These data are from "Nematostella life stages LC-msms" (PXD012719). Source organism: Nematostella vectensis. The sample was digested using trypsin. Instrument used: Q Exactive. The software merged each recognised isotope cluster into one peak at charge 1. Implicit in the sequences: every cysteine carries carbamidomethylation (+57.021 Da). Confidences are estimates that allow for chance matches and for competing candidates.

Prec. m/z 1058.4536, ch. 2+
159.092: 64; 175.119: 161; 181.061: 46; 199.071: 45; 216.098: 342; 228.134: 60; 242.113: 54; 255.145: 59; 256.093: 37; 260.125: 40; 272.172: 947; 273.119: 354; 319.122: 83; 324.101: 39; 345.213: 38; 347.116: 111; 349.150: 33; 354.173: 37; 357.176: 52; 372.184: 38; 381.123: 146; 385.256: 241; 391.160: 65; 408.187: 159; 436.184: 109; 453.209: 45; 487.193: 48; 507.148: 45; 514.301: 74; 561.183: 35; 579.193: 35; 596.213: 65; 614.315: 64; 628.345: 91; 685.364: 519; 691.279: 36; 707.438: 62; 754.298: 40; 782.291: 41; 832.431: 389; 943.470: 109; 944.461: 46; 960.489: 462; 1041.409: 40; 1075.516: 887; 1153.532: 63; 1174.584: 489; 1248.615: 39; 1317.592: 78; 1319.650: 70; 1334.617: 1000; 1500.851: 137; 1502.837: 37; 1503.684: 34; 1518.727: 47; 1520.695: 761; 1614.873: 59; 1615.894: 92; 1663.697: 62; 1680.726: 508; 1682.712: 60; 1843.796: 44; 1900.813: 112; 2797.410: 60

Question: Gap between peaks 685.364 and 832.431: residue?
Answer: A gap of 147.067 fits phenylalanine (F), residue mass 147.068.

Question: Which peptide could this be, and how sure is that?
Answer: SQGYCWCVDQFGNEIPR (prob. 99%)

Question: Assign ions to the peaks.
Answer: 159.092 -> immonium W, 175.119 -> y1, 199.071 -> b2-NH3, 216.098 -> b2, 255.145 -> y2-NH3, 256.093 -> b3-NH3, 272.172 -> y2, 273.119 -> b3, 319.122 -> internal CW-CO, 324.101 -> internal YC, 347.116 -> internal CW, 349.150 -> internal QGY, 357.176 -> internal NEI, 381.123 -> internal GYC, 385.256 -> y3, 391.160 -> internal DQF, 408.187 -> a4, 436.184 -> b4, 507.148 -> internal CWC, 514.301 -> y4, 596.213 -> b5, 628.345 -> y5, 685.364 -> y6, 754.298 -> a6, 782.291 -> b6, 832.431 -> y7, 943.470 -> y8-NH3, 960.489 -> y8, 1075.516 -> y9, 1174.584 -> y10, 1317.592 -> y11-NH3, 1334.617 -> y11, 1520.695 -> y12, 1663.697 -> y13-NH3, 1680.726 -> y13, 1843.796 -> y14, 1900.813 -> y15

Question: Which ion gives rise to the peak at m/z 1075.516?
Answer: The signal at m/z 1075.516 corresponds to y9, namely the last 9 residues (DQFGNEIPR), charge 1+.

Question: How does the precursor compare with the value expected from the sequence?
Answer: Taking 1058.4542 as the calculated m/z, the error equals -0.6 ppm.

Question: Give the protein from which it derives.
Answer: Thyroglobulin type-1 domain-containing protein (NEMVEDRAFT_v1g107566, A7S7C0), residues 108 to 124.

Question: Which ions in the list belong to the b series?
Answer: b2, b3, b4, b5 and b6.